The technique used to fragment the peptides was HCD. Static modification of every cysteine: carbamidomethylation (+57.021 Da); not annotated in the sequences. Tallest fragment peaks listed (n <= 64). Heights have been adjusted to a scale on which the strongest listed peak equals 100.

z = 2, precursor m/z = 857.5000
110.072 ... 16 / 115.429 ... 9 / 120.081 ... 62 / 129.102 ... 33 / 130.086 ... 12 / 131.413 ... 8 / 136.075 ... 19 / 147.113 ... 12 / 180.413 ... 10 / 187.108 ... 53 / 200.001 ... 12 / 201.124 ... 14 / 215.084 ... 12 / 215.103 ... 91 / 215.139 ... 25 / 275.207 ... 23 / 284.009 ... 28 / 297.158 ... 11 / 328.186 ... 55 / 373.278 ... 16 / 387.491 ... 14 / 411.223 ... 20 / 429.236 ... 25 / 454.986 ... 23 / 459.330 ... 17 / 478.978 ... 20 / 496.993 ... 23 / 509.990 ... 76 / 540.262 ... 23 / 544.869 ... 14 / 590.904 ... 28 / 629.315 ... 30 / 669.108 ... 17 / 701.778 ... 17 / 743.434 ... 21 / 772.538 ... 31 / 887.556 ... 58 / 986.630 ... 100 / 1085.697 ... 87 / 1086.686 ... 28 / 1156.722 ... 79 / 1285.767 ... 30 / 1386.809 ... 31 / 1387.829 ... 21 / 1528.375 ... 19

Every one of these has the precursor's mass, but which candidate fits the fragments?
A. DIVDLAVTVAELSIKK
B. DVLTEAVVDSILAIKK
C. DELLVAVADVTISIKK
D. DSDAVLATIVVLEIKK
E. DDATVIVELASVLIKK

The answer is B. b and y ions matched in the spectrum: 6 for A, 14 for B, 2 for C, 2 for D and 2 for E.

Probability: 99%
Annotated peaks:
mz,ion
129.102,y1-H2O
130.086,y1-NH3
147.113,y1
187.108,a2
201.124,SI internal
215.103,b2
215.139,LT internal
275.207,y2
328.186,b3
411.223,b4-H2O
429.236,b4
459.330,y4
540.262,b5-H2O
629.315,b6
772.538,y7
887.556,y8
986.630,y9
1085.697,y10
1156.722,y11
1285.767,y12
1386.809,y13